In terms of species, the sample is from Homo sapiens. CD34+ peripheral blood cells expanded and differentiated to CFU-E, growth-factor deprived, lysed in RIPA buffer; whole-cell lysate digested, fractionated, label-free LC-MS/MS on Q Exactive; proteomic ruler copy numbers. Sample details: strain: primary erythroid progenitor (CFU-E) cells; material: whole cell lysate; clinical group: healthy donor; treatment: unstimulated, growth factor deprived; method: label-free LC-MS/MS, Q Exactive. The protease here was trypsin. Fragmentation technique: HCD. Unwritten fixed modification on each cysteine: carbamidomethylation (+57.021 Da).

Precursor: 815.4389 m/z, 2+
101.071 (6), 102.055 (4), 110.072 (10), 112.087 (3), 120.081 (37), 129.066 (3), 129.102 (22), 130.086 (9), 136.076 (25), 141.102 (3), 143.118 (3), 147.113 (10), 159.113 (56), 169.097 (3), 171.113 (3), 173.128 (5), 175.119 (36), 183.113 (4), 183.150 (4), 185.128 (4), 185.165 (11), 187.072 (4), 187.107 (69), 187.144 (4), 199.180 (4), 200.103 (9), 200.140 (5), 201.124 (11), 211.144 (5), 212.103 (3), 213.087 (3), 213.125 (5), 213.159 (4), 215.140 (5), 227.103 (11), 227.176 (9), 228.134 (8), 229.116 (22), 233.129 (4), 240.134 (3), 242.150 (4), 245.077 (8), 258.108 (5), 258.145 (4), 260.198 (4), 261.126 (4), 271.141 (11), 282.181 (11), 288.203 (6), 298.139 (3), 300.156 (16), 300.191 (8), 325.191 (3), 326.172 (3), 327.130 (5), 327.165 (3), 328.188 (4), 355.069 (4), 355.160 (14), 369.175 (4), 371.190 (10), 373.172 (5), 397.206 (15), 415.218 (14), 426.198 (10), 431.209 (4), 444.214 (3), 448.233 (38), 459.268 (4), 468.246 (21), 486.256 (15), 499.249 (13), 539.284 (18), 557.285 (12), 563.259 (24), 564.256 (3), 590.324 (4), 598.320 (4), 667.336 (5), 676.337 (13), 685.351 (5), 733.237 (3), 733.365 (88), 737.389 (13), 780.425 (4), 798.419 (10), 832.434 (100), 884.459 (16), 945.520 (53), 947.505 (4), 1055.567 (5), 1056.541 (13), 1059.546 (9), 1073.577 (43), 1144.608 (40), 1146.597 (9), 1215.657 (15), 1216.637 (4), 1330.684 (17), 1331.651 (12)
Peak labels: 175.12: y1 +R; 288.20: y2 +L; 448.23: y3 +C; 563.26: y4 +N(+0.98); 676.34: y5 +L; 733.37: y6 +G; 832.43: y7 +V; 945.52: y8 +I; 1073.58: y9 +Q; 1144.61: y10 +A; 1215.66: y11 +A; 1330.68: y12 +D; 187.11: b2 +SV; 300.19: b3 +L; 415.22: b4 +D; 486.26: b5 +A; 685.35: b7 +AQ; 431.21: y3-NH3; 1056.54: y9-NH3; 169.10: b2-H2O; 282.18: b3-H2O; 397.21: b4-H2O; 468.25: b5-H2O; 539.28: b6-H2O; 667.34: b7-H2O; 780.43: b8-H2O; 159.11: a2; 143.12: internal GL-CO; 171.11: internal GL; 185.17: internal VL-CO; 187.07: internal DA; 200.10: internal AQ; 201.12: internal LD-CO; 213.16: internal VL; 229.12: internal LD; 242.15: internal QI; 258.11: internal DAA; 271.14: internal AAQ; 300.16: internal LDA; 328.19: internal VLD; 371.19: internal LDAA; 101.07: imm. Q; 112.09: imm. R-NH3
Proposed sequence: SVLDAAQIVGLN(+0.98)CLR - confident
Theoretical neutral mass: 1628.8556 Da; Error: +4.7 ppm; Explained intensity: 68%; Bond coverage: 13 of 14; Species: Homo sapiens; Observed mass: 1628.863 Da; Order taken from the database: S1-V2